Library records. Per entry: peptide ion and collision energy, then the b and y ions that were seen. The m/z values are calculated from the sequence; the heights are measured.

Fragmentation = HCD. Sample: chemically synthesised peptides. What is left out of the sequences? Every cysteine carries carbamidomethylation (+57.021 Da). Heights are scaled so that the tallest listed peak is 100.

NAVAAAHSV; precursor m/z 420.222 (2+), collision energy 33
118.086  4% y1
186.087  100% b2
205.118  8% y2
285.156  50% b3
327.682  1% y7²⁺
342.177  80% y3
356.193  1% b4
413.214  27% y4
427.230  1% b5
484.251  32% y5
555.289  84% y6
654.357  28% y7
725.394  5% y8

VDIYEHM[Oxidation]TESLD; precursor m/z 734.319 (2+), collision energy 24
134.045  22% y1
215.103  36% b2
247.129  67% y2
328.187  31% b3
334.161  26% y3
463.203  7% y4
491.250  6% b4
567.742  35% b9²⁺
611.258  99% b10²⁺
620.293  7% b5
667.800  34% b11²⁺
848.345  9% y7
904.387  12% b7
977.388  15% y8
1005.435  20% b8
1134.477  61% b9
1140.451  27% y9
1221.509  100% b10
1253.535  12% y10

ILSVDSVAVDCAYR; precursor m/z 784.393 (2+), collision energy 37
175.119  38% y1
227.175  58% b2
314.207  25% b3
338.182  4% y2
409.219  7% y3
569.250  100% y4
684.277  30% y5
783.345  34% y6
854.383  93% y7
953.451  29% y8
1040.483  67% y9
1155.510  66% y10
1254.578  16% y11
1341.610  58% y12

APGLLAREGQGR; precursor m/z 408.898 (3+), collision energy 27
169.097  4% b2
226.119  1% b3
387.204  6% y7²⁺
417.220  1% y4
443.746  15% y8²⁺
500.288  12% y9²⁺
528.799  100% y10²⁺
577.325  25% y11²⁺

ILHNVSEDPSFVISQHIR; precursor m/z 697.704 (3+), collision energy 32
175.119  17% y1
227.175  2% b2
288.203  9% y2
320.680  9% y5²⁺
364.234  18% b3
377.222  14% y6²⁺
425.262  14% y3
426.756  6% y7²⁺
454.727  8% b8²⁺
478.277  11% b4
500.290  6% y8²⁺
503.254  4% b9²⁺
546.770  5% b10²⁺
553.320  16% y4
577.346  18% b5
592.333  16% y10²⁺
620.304  2% b11²⁺
640.353  82% y5
649.846  1% y11²⁺
664.378  4% b6
669.838  2% b12²⁺
714.367  1% y12²⁺
753.437  100% y6
757.884  3% y13²⁺
793.420  8% b7
807.418  2% y14²⁺
852.505  49% y7
864.439  4% y15²⁺
908.447  41% b8
932.969  3% y16²⁺
999.573  22% y8
1005.500  1% b9
1086.605  16% y9
1092.532  13% b10
1183.658  15% y10
1239.600  9% b11
1298.685  3% y11
1338.669  4% b12
1514.760  3% y13

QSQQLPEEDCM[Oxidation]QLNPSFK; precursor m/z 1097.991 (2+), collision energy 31
147.113  7% y1
216.098  21% b2
294.181  16% y2
344.156  78% b3
381.213  7% y3
472.215  44% b4
478.266  100% y4
585.299  22% b5
592.309  38% y5
705.393  13% y6
805.845  14% y13²⁺
833.452  9% y7
862.387  4% y14²⁺
980.487  4% y8
1140.518  10% y9
1255.545  8% y10
1384.587  8% y11
1610.682  94% y13
1723.767  7% y14

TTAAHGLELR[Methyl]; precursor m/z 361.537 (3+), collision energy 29
189.135  13% y1
203.103  7% b2
302.219  30% y2
369.716  100% y6²⁺
405.235  19% y7²⁺
431.261  15% y3
440.754  19% y8²⁺
491.277  13% y9²⁺
544.345  12% y4
601.367  91% y5
738.426  14% y6
809.463  6% y7

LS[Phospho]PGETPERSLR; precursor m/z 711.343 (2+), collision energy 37
175.119  40% y1
288.203  3% y2
375.235  10% y3
379.219  10% y6²⁺
429.743  41% y7²⁺
494.265  4% y8²⁺
522.775  3% y9²⁺
531.336  11% y4
571.302  100% y10²⁺
757.432  10% y6
858.479  7% y7
987.522  1% y8
1044.543  5% y9
1141.596  1% y10

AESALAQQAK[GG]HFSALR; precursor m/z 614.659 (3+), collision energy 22
175.119  1% y1
201.087  26% b2
288.119  7% b3
359.156  6% b4
359.240  1% y3
365.703  2% y6²⁺
446.272  2% y4
472.240  6% b5
486.772  2% y7²⁺
522.291  5% y8²⁺
543.277  3% b6
586.320  6% y9²⁺
593.341  2% y5
625.318  2% b11²⁺
650.349  17% y10²⁺
671.336  2% b7
685.868  68% y11²⁺
730.399  3% y6
742.410  41% y12²⁺
777.929  20% y13²⁺
799.394  1% b8
821.445  100% y14²⁺
885.966  4% y15²⁺

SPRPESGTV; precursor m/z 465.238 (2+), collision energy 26
118.086  45% y1
185.092  2% b2
219.134  24% y2
276.155  2% y3
327.664  4% b6²⁺
341.193  13% b3
356.175  7% b7²⁺
363.187  2% y4
406.698  33% b8²⁺
421.722  3% y8²⁺
567.289  20% b5
589.283  5% y6
654.321  20% b6
711.342  73% b7
745.384  4% y7
812.390  100% b8
842.437  1% y8

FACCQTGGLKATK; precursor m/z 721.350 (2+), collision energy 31
147.113  19% y1
219.113  24% b2
248.160  26% y2
319.198  37% y3
379.143  37% b3
447.293  20% y4
532.282  12% y10²⁺
539.174  5% b4
560.377  4% y5
597.773  2% b11²⁺
612.297  100% y11²⁺
617.398  11% y6
647.816  36% y12²⁺
667.233  3% b5
674.420  41% y7
768.280  2% b6
775.467  61% y8
825.302  3% b7
882.323  2% b8
903.526  27% y9
995.407  6% b9
1063.556  52% y10
1123.502  2% b10
1194.539  12% b11
1223.587  28% y11
1294.624  6% y12

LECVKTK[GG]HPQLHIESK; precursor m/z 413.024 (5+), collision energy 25
147.113  7% y1
234.145  25% y2
238.639  9% y4²⁺
243.134  16% b2
307.169  4% y5²⁺
317.847  50% y8³⁺
363.187  14% y3
363.533  3% y9³⁺
363.711  2% y6²⁺
370.862  7% b8³⁺
403.165  3% b3
403.213  1% b9³⁺
427.740  2% y7²⁺
444.246  2% y10³⁺
476.271  100% y4
477.928  6% y11³⁺
520.627  34% y12³⁺
529.280  8% b12³⁺
544.796  8% y9²⁺
553.649  25% y13³⁺
555.790  8% b8²⁺
606.993  10% y14³⁺
613.330  7% y5
668.346  3% b10²⁺
716.389  6% y11²⁺
726.414  9% y6
780.436  2% y12²⁺
793.417  4% b12²⁺
854.473  2% y7
951.526  2% y8